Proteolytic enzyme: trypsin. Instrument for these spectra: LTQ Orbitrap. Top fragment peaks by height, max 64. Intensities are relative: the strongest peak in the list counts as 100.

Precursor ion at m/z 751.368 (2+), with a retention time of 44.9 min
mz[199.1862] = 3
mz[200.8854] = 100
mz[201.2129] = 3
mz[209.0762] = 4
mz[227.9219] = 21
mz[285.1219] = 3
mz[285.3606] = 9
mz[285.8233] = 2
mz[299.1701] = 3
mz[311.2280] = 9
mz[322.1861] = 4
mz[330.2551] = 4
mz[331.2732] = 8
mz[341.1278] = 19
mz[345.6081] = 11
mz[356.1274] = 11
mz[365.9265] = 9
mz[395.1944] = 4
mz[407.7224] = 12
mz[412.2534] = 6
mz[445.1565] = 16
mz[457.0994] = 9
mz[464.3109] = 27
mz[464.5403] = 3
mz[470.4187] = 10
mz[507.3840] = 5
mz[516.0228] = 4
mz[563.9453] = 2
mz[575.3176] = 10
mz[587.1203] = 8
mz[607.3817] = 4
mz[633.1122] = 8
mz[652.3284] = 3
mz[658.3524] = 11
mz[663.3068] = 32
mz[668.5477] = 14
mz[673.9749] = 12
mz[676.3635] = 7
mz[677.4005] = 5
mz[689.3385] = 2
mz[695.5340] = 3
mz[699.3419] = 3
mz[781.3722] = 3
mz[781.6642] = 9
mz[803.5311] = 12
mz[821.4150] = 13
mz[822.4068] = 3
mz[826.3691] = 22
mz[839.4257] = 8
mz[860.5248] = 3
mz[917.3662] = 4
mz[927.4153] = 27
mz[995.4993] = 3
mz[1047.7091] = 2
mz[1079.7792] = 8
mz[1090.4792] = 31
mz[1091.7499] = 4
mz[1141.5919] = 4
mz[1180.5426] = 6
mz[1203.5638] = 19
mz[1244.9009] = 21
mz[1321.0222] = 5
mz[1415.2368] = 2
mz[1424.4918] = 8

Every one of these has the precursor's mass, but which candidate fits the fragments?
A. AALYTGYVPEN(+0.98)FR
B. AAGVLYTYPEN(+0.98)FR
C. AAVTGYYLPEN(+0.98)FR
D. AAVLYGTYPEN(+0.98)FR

AAGVLYTYPEN(+0.98)FR (B).

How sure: fairly high
Ions assigned:
b4 299.17
y2 322.19
b5 412.25
b6 575.32
b7-18 658.35
y5 663.31
b7 676.36
b8-18 821.42
y6 826.37
b8 839.43
y7 927.42
y8 1090.48
b11 1180.54
y9 1203.56